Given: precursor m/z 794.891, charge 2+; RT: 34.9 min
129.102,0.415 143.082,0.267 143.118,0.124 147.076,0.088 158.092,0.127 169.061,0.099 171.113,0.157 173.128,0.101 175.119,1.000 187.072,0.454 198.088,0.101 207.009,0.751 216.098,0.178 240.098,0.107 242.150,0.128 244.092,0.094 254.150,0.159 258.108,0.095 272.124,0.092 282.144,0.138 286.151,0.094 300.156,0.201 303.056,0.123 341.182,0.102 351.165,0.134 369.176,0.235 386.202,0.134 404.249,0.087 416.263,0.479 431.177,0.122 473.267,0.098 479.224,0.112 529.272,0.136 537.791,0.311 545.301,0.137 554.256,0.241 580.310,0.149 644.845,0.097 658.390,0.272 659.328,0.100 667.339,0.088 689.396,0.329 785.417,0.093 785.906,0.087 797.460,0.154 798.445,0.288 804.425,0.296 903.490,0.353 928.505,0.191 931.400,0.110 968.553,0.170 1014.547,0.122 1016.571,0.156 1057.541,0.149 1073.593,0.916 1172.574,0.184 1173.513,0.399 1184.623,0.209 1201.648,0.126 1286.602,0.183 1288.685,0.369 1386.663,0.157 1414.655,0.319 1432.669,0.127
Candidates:
- AAEQDEMRLELQR (confidence 0.99)
PTMs: none; Monoisotopic mass: 1587.7675 Da; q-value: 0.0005; Source protein: Somatostatin (SST, P61278); Residues: 76-88; Protein's organism: Homo sapiens; Observed mass: 1587.767 Da; Residues whose order the peaks leave open: Q4-D5, M7-R8
Peak identities: 143.082 -> b2 | 158.092 -> y1-NH3 | 175.119 -> y1 | 272.124 -> b3 | 286.151 -> y2-NH3 | 416.263 -> y3 | 473.267 -> y7++ | 529.272 -> y8-NH3++ | 537.791 -> y8++ | 545.301 -> y4 | 658.390 -> y5 | 659.328 -> y10++ | 797.460 -> y6-NH3 | 928.505 -> y7-NH3 | 931.400 -> b8 | 1057.541 -> y8-NH3 | 1172.574 -> y9-NH3 | 1173.513 -> b10 | 1286.602 -> b11 | 1386.663 -> a12 | 1414.655 -> b12

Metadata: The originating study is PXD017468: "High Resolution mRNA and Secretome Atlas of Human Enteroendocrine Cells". Organism: Homo sapiens. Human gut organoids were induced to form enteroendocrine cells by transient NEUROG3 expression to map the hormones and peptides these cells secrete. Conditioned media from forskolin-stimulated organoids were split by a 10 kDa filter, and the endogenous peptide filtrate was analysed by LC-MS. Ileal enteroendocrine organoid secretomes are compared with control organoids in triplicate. Conditions of this sample: material: organoid conditioned medium; treatment: forskolin; dose: 10 µM; time: 24 h secretion after 5 days differentiation; extract: 10 kDa filtrate, endogenous peptides. The digesting enzyme was trypsin. Data were collected with HCD fragmentation on Q Exactive HF.